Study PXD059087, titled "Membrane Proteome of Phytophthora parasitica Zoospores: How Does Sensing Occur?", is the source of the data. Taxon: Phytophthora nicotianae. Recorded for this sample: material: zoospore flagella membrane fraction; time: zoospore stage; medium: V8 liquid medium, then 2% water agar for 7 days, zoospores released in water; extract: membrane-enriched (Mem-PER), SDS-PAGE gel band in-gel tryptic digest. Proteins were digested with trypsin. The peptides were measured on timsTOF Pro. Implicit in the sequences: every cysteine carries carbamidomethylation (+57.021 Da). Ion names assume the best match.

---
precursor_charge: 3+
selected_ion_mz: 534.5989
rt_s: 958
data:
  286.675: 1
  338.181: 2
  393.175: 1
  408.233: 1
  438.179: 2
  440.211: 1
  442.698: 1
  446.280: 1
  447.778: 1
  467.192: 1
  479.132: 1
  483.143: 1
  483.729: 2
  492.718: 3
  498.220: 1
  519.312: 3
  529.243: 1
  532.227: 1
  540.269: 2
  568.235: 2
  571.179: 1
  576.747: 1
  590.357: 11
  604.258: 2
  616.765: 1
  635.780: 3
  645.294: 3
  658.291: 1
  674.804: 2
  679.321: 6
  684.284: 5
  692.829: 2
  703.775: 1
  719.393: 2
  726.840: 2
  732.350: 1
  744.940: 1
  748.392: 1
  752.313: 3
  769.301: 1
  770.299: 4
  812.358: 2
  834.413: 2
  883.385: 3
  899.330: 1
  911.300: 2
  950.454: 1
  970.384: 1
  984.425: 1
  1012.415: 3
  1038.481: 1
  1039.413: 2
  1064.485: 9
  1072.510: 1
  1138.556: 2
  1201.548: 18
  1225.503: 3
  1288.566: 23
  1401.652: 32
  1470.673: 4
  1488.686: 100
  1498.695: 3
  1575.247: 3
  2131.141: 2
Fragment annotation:
y5	519.312
y6 +A	590.357
y7 +E	719.393
y8 +D	834.413
y10 +DD	1064.485
y11 +H	1201.548
y12 +S	1288.566
y13 +L	1401.652
y14 +S	1488.686
b8	883.385
b9 +E	1012.415
y6-H2O 2+	286.675
y12-H2O 2+	635.780
y14-H2O	1470.673
b11-H2O 2+	576.747
a9	984.425
LSH internal	338.181
Suggested sequence: LSLSHDDDEASVSVK
How sure: almost certain
Modified residues: none
Elemental formula: C66H108N18O28
Calculated mass: 1600.7580 Da
Explained intensity: 71%